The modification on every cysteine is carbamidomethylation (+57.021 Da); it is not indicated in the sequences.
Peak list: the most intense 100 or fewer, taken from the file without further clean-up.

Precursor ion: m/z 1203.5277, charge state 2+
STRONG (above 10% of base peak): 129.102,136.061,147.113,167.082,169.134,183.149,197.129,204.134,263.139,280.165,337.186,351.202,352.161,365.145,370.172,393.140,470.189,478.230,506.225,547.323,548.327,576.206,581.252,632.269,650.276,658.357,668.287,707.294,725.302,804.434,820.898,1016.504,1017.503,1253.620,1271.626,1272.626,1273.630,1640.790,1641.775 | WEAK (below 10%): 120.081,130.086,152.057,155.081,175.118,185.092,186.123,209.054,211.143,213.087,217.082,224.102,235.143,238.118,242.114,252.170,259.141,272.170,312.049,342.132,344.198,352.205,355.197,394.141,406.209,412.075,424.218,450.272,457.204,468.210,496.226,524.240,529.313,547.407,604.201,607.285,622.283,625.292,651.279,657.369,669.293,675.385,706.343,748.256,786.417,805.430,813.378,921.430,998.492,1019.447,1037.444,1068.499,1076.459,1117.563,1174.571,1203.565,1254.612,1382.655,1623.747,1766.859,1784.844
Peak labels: 1271.626 y(12) | 547.323 y(5) | 1016.504 y(9) | 351.202 y(3) | 1272.626 y(12)+i | 668.287 b(7)-H3PO4 | 1640.790 y(16) | 370.172 internal-PGSQ | 204.134 y(2) | 1017.503 y(9)+i | 129.102 y(1)-H2O | 548.327 y(5)+i | 1253.620 y(12)-H2O | 470.189 internal-PDEQ | 197.129 internal-PV | 581.252 b(6)-H3PO4 | 147.113 y(1) | 658.357 y(6)-NH3 | 169.134 internal-PV-CO | 167.082 internal-SP-H2O | 820.898 y(16)(2+) | 1273.630 y(12)+2i | 183.149 internal-PL-CO | 604.201 b(5)-H2O | 130.086 y(1)-NH3 | 1382.655 y(13)-NH3 | 155.081 internal-PG | 675.385 y(6) | 1784.844 y(18) | 185.092 internal-SP | 211.143 internal-PL | 669.293 b(7)-H3PO4+i | 1174.571 y(11) | 352.205 y(3)+i | 342.132 internal-PDE | 355.197 internal-PLGS | 186.123 y(2)-H2O | 450.272 y(4) | 344.198 internal-PVF | 213.087 internal-PD | 468.210 internal-PGTPD | 748.256 b(7)-H2O | 242.114 internal-GSP | 524.240 b(5)-H3PO4 | 1037.444 b(11)-H3PO4 | 998.492 y(9)-H2O | 120.081 imm. F | 217.082 a(2) | 786.417 y(7)-H2O | 412.075 b(3) | 224.102 internal-GSP-H2O
Plausible peptides:
#1 EDS[+79.9663]PLGSPGSQPGTPDEQPVFGK (confidence 0.99)
Modifications: phosphorylation on S3 | Formula: C100H153N26O41P | Calculated mass: 2405.0424 Da | Precursor mass error: -0.7 ppm | Intensity explained: 65% | From protein: Ermin (Ermn, Q5EBJ4)

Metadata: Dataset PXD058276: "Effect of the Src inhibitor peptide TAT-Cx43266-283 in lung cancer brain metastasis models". Source organism: Mus musculus. Experimental condition: extract: phosphopeptides (titanium dioxide enrichment). Enzyme: trypsin. Measured on Q Exactive.